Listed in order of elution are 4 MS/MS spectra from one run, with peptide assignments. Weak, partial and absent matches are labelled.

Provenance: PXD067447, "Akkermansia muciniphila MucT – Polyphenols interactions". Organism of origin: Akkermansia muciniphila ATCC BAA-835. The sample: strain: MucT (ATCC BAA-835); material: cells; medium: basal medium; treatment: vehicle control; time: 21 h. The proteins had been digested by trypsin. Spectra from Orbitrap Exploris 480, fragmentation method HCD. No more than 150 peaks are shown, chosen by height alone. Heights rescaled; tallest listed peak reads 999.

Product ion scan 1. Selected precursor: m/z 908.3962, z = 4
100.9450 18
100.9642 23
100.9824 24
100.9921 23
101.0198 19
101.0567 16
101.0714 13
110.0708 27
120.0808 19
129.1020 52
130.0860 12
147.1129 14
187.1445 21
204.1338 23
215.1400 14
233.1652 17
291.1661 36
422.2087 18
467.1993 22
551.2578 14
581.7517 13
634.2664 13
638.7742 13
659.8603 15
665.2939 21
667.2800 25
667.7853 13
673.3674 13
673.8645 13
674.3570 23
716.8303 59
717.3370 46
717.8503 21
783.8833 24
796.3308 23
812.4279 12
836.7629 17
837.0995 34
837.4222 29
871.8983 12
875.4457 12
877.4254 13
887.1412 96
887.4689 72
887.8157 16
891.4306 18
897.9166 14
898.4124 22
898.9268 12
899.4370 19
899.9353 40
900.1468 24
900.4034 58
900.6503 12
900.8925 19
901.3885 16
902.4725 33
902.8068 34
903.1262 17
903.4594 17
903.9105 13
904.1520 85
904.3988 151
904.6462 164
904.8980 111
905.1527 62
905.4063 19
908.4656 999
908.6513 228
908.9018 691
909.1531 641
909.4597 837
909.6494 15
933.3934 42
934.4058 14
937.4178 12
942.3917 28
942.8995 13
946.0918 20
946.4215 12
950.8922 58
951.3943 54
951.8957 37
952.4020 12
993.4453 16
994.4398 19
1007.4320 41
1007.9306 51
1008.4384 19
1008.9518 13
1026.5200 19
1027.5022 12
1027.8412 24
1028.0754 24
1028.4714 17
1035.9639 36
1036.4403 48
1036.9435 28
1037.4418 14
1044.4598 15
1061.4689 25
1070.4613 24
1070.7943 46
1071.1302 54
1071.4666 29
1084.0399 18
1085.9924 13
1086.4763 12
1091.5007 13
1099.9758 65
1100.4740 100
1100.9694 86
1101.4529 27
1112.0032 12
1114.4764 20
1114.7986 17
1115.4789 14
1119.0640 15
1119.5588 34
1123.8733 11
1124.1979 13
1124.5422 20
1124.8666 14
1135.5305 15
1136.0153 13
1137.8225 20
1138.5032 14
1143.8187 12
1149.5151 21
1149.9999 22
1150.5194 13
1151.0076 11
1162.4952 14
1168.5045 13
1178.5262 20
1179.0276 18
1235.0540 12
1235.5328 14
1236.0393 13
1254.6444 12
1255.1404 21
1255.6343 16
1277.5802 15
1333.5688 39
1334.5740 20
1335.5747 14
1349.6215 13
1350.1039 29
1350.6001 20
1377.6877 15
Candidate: M[Oxidation]PSGEIRRFNEDCYCT[Dehydrated]IGQVGNTQHMNEMSGK
Estimated confidence: 30%
Alternatives: M[Oxidation]PS[Dehydrated]GEIRRFNEDCYCTIGQVGNTQHMNEMSGK (20%); M[Oxidation]PSGEIRRFNE[Dehydrated]DCYCTIGQVGNTQHMNEMSGK (10%); M[Oxidation]PSGE[Dehydrated]IRRFNEDCYCTIGQVGNTQHMNEMSGK (10%)
These differ only in where the modification sits.
Peak annotations (best match): 904.6462 -> precursor-17(4+) 13C2 | 904.3988 -> precursor-17(4+) 13C | 904.8980 -> precursor-17(4+) 13C3 | 1100.4740 -> y29(3+) | 904.1520 -> precursor-17(4+) | 1099.9758 -> b19(2+) | 716.8303 -> y13(2+) | 950.8922 -> b16(2+) | 951.3943 -> b16(2+) 13C | 1071.1302 -> b28(3+) 13C2 | 129.1020 -> y1-18 | 1007.9306 -> b17(2+) 13C | 1070.7943 -> b28(3+) 13C | 717.3370 -> y13(2+) 13C | 933.3934 -> y8 | 1007.4320 -> b17(2+) | 1333.5688 -> y12 | 951.8957 -> b16(2+) 13C2 | 291.1661 -> y3 | 1035.9639 -> b18(2+) | 1071.4666 -> b28(3+) 13C3 | 942.3917 -> b16-17(2+) | 110.0708 -> imm(H) | 667.2800 -> y12(2+) | 1061.4689 -> y9 | 1070.4613 -> b28(3+) | 796.3308 -> y7 | 204.1338 -> y2 | 898.4124 -> y17-18(2+) | 467.1993 -> y8(2+) | 1149.5151 -> b20(2+) | 665.2939 -> y6 | 1334.5740 -> y12 13C | 120.0808 -> imm(F) | 1008.4384 -> b17(2+) 13C2 | 422.2087 -> y4 | 551.2578 -> y5 | 1162.4952 -> y10 | 1335.5747 -> y12 13C2 | 147.1129 -> y1 | 634.2664 -> b16(3+) | 101.0714 -> imm(Q) | 1349.6215 -> b24(2+) | 903.9105 -> precursor-18(4+) | 581.7517 -> y10(2+) | 638.7742 -> y11(2+) | 942.8995 -> b16-17(2+) 13C | 667.7853 -> y12(2+) 13C | 952.4020 -> b16(2+) 13C3 | 1235.0540 -> b22(2+) | 130.0860 -> y1-17

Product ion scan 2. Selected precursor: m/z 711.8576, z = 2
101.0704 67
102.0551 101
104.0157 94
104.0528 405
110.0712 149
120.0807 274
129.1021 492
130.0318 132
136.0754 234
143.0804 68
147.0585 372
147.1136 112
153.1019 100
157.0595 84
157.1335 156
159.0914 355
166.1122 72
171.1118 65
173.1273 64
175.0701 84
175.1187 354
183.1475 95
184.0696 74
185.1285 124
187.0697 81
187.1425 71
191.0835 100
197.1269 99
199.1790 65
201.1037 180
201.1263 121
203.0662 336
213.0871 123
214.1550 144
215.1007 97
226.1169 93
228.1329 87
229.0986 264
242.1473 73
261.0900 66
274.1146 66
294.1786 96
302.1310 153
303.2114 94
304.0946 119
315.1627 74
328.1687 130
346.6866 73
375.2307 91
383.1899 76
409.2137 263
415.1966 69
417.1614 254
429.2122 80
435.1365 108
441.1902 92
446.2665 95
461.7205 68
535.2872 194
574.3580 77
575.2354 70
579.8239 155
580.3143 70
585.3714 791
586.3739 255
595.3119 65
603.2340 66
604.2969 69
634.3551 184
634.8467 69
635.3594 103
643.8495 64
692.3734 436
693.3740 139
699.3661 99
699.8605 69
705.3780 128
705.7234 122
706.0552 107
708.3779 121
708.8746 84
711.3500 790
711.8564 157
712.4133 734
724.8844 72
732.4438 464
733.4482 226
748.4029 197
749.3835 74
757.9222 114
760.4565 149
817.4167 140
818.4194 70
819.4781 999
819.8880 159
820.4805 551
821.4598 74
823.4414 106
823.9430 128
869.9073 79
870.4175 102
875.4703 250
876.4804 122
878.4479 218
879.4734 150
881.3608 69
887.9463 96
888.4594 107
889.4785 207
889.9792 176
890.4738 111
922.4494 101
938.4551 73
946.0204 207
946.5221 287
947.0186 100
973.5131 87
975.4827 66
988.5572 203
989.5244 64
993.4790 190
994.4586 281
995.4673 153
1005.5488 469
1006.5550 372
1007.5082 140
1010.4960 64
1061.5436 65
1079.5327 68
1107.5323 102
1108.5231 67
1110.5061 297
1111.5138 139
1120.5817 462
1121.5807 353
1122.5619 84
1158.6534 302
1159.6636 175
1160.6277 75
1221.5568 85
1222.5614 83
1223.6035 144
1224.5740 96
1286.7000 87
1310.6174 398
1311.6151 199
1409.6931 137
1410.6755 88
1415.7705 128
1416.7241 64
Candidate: SDVDWSFPITVR as its M+1 isotope
Estimated confidence: 99%
Modifications: none; Elemental formula: C65H96N16O20
Peak annotations: 819.4781 -> y7 | 585.3714 -> y5 | 820.4805 -> y7 13C | 1005.5488 -> y8 | 732.4438 -> y6 | 1120.5817 -> y9 | 1006.5550 -> y8 13C | 159.0914 -> imm(W) | 175.1187 -> y1 | 1121.5807 -> y9 13C | 203.0662 -> b2 | 120.0807 -> imm(F) | 586.3739 -> y5 13C | 417.1614 -> b4 | 733.4482 -> y6 13C | 302.1310 -> b3 | 375.2307 -> y3 | 175.0701 -> a2 | 603.2340 -> b5

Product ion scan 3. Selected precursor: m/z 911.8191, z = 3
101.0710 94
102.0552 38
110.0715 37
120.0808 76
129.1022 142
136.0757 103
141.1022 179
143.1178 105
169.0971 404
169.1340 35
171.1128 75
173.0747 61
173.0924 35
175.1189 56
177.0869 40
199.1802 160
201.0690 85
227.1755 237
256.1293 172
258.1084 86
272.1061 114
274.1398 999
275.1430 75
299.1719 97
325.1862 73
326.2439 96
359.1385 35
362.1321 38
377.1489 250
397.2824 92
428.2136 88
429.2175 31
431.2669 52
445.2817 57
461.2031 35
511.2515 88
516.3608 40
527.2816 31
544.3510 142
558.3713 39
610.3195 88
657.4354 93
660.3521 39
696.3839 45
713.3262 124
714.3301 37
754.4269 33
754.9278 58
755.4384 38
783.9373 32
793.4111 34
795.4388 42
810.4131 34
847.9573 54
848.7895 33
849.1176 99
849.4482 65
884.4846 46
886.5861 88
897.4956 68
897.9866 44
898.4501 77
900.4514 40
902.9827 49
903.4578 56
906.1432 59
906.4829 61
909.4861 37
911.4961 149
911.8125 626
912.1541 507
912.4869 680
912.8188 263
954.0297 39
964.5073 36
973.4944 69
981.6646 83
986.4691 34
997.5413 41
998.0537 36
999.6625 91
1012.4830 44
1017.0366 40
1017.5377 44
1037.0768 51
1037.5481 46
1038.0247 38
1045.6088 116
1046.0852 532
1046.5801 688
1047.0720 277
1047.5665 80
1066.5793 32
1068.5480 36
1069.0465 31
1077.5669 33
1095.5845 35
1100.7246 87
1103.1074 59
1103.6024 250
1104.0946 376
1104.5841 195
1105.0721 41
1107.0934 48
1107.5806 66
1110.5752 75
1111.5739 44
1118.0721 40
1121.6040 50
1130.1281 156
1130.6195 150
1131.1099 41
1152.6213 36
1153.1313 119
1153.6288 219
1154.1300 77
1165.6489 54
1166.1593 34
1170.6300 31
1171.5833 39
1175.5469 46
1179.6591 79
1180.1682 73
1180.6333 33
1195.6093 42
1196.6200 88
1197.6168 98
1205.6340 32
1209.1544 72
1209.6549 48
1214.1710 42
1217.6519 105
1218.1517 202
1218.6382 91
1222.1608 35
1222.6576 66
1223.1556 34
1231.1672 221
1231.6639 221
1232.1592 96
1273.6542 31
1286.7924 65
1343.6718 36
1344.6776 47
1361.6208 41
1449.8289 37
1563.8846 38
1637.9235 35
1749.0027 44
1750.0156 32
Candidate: GIQEVDPSLVADQVRIN[Deamidated]LEHFPVR as its M+1 isotope
Estimated confidence: 35%
Alternatives: GIQEVDPSLVADQ[Deamidated]VRINLEHFPVR as its M+1 isotope (15%)
Peak annotations (best match): 1046.5801 -> y18(2+) 13C | 1046.0852 -> y18(2+) | 1104.0946 -> y19(2+) 13C | 1103.6024 -> y19(2+) | 1153.6288 -> y20(2+) 13C | 1218.1517 -> y21(2+) 13C | 1153.1313 -> y20(2+) | 143.1178 -> a2 | 1217.6519 -> y21(2+) | 299.1719 -> b3 | 101.0710 -> imm(Q) | 428.2136 -> b4 | 1154.1300 -> y20(2+) 13C2 | 120.0808 -> imm(F) | 171.1128 -> b2 | 897.4956 -> y7 | 1107.5806 -> y9-18 | 754.9278 -> y12(2+) | 175.1189 -> y1 | 847.9573 -> y14(2+) | 1037.0768 -> y18-18(2+) | 1037.5481 -> y18-17(2+) | 997.5413 -> y17(2+) | 954.0297 -> y16(2+) | 102.0552 -> imm(E) | 110.0715 -> imm(H) | 909.4861 -> b17-18(2+) | 429.2175 -> b4 13C | 527.2816 -> b5

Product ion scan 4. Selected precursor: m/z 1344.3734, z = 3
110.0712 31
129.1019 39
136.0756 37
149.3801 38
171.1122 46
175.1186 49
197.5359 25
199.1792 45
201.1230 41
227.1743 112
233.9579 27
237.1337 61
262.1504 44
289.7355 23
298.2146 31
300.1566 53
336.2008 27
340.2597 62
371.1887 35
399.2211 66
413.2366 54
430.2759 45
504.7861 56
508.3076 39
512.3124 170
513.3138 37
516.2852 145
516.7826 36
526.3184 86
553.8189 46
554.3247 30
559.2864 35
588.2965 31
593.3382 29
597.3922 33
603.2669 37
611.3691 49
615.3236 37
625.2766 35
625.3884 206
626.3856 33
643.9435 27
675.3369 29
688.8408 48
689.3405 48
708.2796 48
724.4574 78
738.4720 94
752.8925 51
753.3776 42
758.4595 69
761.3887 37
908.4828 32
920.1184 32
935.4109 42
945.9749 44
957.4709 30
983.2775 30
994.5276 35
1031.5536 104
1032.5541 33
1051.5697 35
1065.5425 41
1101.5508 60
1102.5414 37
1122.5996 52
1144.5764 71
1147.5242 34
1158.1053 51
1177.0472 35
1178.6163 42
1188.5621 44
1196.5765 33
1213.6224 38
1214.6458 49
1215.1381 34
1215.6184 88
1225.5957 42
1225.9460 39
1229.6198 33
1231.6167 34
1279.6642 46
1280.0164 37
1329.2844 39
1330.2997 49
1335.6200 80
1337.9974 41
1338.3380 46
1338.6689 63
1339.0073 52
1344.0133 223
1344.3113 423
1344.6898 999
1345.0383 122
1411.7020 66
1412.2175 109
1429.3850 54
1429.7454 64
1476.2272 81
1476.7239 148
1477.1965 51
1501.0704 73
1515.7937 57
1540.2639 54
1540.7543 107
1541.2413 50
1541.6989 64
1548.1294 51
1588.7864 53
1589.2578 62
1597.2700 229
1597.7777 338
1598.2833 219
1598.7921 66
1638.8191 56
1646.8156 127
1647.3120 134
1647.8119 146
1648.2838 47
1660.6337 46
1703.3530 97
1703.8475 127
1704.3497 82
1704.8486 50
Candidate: LLLADVLVNQECYQNAAAILEQLKTEDGTDSNRLIR as its M+1 isotope
Estimated confidence: 90%
Modifications: none; Elemental formula: C173H289N49O59S
Peak annotations: 1597.7777 -> y28(2+) 13C | 1597.2700 -> y28(2+) | 1598.2833 -> y28(2+) 13C2 | 625.3884 -> b6 | 1476.7239 -> y26(2+) 13C | 1647.8119 -> y29(2+) 13C2 | 516.2852 -> y9(2+) | 1647.3120 -> y29(2+) 13C | 1646.8156 -> y29(2+) | 1703.8475 -> y30(2+) 13C | 227.1743 -> b2 | 1540.7543 -> y27(2+) 13C | 1031.5536 -> y9 | 1703.3530 -> y30(2+) | 738.4720 -> b7 | 526.3184 -> b5 | 1704.3497 -> y30(2+) 13C2 | 1476.2272 -> y26(2+) | 758.4595 -> y6 | 399.2211 -> internal LADV | 1598.7921 -> y28(2+) 13C3 | 1411.7020 -> y25(2+) | 340.2597 -> b3 | 413.2366 -> internal LLAD | 1540.2639 -> y27(2+) | 300.1566 -> internal LAD | 1588.7864 -> y28-17(2+) | 752.8925 -> y13(2+) | 1704.8486 -> y30(2+) 13C3 | 175.1186 -> y1 | 1214.6458 -> y22(2+) | 688.8408 -> y12(2+) | 689.3405 -> y12(2+) 13C | 199.1792 -> a2 | 508.3076 -> b5-18 | 136.0756 -> imm(Y) | 516.7826 -> y9(2+) 13C | 994.5276 -> y17(2+) | 371.1887 -> internal LEQ | 1215.1381 -> y22(2+) 13C | 1032.5541 -> y9 13C | 597.3922 -> a6 | 298.2146 -> internal LLA